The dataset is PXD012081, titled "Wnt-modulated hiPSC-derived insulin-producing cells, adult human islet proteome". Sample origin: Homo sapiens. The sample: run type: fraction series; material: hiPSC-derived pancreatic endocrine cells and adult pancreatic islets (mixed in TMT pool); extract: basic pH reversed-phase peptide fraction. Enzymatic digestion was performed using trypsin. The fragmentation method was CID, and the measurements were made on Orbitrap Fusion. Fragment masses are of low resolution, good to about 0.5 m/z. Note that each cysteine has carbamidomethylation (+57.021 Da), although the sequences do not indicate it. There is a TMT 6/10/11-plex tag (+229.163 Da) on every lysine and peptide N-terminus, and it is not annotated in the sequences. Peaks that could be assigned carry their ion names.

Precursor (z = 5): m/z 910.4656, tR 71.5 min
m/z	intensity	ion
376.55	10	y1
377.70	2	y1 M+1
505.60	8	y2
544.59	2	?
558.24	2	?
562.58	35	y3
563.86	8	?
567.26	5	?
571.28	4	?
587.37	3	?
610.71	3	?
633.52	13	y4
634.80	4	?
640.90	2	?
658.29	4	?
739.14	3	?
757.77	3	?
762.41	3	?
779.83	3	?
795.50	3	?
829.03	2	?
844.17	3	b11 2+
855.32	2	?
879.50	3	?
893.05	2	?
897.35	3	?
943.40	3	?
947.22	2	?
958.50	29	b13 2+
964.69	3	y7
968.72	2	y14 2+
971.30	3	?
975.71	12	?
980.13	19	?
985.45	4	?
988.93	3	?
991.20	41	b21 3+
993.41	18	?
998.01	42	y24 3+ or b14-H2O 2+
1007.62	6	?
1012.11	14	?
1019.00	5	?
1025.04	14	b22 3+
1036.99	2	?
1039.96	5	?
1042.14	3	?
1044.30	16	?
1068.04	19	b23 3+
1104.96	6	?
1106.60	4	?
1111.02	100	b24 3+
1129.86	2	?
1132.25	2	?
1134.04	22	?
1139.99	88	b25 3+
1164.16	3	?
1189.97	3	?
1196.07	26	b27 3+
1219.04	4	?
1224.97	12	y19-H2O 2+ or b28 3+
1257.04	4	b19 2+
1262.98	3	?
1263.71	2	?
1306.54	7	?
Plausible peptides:
#1 QAEVANQETKEDLPAENGETKTEESPASDEAGEK, 99%
Modifications: only the fixed ones
Chemical formula: C179[13C]16H315N45[15N]4O74
Calculated monoisotopic mass: 4547.2810 Da
Error: +2.3 ppm
Intensity explained: 66%
Backbone bonds with an ion: 14 of 33
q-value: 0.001
Source protein: Non-histone chromosomal protein HMG-14 (HMGN1, P05114)
Species: Homo sapiens
Measured neutral mass: 4547.292 Da